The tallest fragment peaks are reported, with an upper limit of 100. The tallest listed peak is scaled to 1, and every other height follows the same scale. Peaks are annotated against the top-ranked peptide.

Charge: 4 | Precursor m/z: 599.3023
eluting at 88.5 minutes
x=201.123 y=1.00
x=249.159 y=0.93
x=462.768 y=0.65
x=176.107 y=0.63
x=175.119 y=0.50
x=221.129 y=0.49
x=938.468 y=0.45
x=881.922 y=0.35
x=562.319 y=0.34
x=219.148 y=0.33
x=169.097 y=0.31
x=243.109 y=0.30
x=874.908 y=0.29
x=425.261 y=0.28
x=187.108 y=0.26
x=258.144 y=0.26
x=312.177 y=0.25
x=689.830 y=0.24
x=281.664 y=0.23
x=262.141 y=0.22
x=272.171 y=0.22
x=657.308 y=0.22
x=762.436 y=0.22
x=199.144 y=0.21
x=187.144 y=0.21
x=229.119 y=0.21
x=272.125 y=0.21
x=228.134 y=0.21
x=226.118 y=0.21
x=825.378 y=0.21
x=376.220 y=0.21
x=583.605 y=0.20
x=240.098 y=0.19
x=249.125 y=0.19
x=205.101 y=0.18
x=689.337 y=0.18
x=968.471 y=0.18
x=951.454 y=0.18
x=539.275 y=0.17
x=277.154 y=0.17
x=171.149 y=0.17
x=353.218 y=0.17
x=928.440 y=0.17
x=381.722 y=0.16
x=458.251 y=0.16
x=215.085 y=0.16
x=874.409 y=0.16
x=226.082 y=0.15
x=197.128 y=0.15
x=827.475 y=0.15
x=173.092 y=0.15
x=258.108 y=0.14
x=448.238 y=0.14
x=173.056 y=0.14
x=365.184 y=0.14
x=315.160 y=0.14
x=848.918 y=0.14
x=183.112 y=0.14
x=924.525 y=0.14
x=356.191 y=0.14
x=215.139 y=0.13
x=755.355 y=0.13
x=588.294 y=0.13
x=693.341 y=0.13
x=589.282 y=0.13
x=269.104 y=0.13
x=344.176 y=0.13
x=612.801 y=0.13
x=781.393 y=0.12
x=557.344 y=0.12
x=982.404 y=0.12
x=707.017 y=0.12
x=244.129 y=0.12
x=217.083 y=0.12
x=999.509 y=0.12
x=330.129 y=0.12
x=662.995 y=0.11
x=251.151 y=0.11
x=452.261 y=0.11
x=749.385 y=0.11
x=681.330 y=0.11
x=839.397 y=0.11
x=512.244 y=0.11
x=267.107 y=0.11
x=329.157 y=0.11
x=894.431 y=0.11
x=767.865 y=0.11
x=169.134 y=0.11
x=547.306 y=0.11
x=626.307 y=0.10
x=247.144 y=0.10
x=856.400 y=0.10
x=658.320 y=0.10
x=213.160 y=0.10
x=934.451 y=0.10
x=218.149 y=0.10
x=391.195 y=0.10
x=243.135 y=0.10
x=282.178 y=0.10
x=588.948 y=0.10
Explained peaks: 175.119 = y1, 312.177 = y2, 425.261 = y3, 562.319 = y4, 281.664 = y4(2+), 762.436 = y6, 381.722 = y6(2+), 689.830 = y11(2+), 767.865 = y12(2+), 512.244 = y12(3+), 825.378 = y13(2+), 881.922 = y14(2+), 588.294 = y14(3+), 938.468 = y15(2+), 277.154 = b2, 391.195 = b3, 657.308 = b16(3+), 999.509 = b8-NH3, 249.159 = a2, 356.191 = int(LNQ)
Rank 1: YLNQLIDRDNEEESLHLHR (confidence 0.99)
PTMs: none
Theoretical neutral mass: 2393.1724 Da
Precursor mass error: +3.2 ppm
Bonds covered: 12 of 18
From protein: Acyl-coenzyme A oxidase acox-1.2 (acox-1.2, O62137)
Protein positions: 83-101
Organism: Caenorhabditis elegans
Precursor neutral mass: 2393.180 Da

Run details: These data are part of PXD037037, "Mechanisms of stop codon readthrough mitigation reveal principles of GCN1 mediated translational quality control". Species in the dataset: Caenorhabditis elegans and Homo sapiens. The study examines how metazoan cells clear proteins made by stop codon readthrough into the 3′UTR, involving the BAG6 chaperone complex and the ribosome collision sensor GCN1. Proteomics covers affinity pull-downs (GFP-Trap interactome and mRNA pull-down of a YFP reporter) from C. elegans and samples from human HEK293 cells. Proteins were cut into peptides with trypsin. Recorded with HCD fragmentation (instrument: Q Exactive HF).